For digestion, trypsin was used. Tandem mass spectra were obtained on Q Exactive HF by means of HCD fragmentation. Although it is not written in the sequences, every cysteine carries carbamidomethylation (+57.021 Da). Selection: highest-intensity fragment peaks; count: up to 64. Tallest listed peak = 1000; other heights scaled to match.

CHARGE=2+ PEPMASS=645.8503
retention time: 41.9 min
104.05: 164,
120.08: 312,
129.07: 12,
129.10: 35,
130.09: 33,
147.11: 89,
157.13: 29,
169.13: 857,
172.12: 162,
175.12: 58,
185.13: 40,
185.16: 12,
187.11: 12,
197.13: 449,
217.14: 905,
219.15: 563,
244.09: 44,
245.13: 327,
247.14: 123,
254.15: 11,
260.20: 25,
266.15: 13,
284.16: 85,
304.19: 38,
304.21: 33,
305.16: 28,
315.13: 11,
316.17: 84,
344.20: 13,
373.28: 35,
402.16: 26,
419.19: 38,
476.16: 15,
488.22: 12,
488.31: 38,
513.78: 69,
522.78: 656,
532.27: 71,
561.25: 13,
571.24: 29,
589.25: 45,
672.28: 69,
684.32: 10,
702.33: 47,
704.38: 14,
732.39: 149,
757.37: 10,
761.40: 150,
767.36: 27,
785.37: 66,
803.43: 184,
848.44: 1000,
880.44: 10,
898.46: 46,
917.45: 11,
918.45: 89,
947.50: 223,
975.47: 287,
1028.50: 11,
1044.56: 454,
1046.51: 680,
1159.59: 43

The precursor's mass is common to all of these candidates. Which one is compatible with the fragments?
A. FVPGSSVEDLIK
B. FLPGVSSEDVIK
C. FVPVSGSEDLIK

Answer: C
Count the b and y ions that match: 9 for A, 2 for B and 12 for C.

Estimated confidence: very strong
Matched peaks: y1+ = 147.11; y2+ = 260.20; y3+ = 373.28; y4+ = 488.31; y6+ = 704.38; y7+ = 761.40; y8+ = 848.44; y9+ = 947.50; y10+ = 1044.56; y10++ = 522.78; b2+ = 247.14; b3+ = 344.20; y1-H2O+ = 129.10; y1-NH3+ = 130.09; y10-H2O++ = 513.78; a2+ = 219.15; internal VP-CO = 169.13; internal VS = 187.11; internal VP = 197.13; internal PVS-H2O = 266.15; internal PVS = 284.16; imm F = 120.08